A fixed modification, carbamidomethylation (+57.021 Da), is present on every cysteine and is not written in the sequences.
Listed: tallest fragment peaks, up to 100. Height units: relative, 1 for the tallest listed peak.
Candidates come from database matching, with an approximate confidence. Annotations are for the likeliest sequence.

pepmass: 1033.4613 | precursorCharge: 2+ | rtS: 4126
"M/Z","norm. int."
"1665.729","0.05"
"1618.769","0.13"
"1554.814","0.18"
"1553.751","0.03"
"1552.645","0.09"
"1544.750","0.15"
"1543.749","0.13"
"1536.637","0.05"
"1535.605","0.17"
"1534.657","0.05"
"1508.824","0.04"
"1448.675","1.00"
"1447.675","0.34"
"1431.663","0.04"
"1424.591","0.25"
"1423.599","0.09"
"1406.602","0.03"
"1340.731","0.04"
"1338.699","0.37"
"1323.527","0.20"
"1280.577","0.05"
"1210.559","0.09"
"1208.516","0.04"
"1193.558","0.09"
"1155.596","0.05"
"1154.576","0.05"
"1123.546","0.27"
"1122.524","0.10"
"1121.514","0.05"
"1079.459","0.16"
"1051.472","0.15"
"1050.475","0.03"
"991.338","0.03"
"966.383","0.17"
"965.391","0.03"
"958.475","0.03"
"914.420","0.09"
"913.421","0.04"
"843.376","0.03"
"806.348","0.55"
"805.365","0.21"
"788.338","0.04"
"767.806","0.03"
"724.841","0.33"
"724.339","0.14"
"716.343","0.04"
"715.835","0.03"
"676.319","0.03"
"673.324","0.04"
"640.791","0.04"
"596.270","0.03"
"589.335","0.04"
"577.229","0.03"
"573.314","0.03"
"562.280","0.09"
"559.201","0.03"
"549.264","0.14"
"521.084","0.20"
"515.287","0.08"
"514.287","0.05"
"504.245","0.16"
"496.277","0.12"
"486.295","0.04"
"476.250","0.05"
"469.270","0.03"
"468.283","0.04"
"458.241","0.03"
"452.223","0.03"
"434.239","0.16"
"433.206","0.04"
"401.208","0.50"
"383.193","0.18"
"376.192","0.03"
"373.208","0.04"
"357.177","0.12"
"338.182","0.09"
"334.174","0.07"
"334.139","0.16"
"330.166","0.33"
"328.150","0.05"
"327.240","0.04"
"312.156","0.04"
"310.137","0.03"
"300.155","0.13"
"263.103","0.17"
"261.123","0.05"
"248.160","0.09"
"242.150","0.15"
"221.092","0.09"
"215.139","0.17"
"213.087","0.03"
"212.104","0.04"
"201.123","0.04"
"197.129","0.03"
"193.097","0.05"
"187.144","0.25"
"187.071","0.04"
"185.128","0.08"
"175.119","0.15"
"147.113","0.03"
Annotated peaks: y1 +K 147.113, y2 +T 248.160, y3 +W 434.239, y4 +N(deam) 549.264, y6 +PC 806.348, y7 +C 966.383, y8 +L 1079.459, y9 +E 1208.516, y10 +D 1323.527, y11 +T 1424.591, y12 +Q 1552.645, y13 +L 1665.729, b2 +TL 215.139, b3 +D 330.166, b4 +A 401.208, b5 +L 514.287, y6-18 788.338, y12-17 1535.605, b2-18 197.129, b3-18 312.156, b4-18 383.193, b5-18 496.277, a2 187.144, a4 373.208, a5 486.295, int. LDA 300.155, int. PCN(deam)W 559.201
Putative peptide: TLDALQTDELCPCN(deam)WTK
Probability: 0.99
Chemical formula: C87H136N22O32S2
Calculated monoisotopic mass: 2064.9132 Da
Bond coverage: 14 of 16
Source protein: Alkyl hydroperoxide reductase C (ahpC, Q1DC07)
Residues: 155-171
Neutral mass: 2064.908 Da

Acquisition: Material from Myxococcus xanthus DK 1622 was analysed. Recorded for this sample: strain: DK1622 derivative. The sample was digested using trypsin. Measurements were performed with Q Exactive as the instrument.